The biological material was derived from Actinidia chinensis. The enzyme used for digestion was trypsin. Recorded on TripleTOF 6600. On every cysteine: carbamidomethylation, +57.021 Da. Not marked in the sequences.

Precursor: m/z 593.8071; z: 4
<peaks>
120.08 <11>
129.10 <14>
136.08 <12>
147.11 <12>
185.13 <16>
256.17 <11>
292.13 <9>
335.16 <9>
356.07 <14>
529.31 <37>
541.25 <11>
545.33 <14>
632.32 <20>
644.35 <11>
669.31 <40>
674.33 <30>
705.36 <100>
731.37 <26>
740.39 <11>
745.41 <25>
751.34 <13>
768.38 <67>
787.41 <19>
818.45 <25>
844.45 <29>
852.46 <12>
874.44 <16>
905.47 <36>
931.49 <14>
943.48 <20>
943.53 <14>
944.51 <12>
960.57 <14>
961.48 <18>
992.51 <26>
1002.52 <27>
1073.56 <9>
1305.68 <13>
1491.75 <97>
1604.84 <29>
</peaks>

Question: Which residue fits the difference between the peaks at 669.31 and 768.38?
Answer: Gap: 99.07 | Match: valine (V) | Residue mass: 99.07

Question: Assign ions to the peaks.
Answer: {"529.31": "y4", "644.35": "y5", "731.37": "y6", "844.45": "y7", "943.53": "y8", "1305.68": "y11", "1491.75": "y13", "1604.84": "y14", "852.46": "y15++", "541.25": "b5", "669.31": "b6", "335.16": "b6++", "768.38": "b7", "751.34": "b7-NH3", "740.39": "a7", "120.08": "F immonium", "136.08": "Y immonium"}

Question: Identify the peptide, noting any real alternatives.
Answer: AAHNFQVLGEAYQVLSDPEKR, 0.99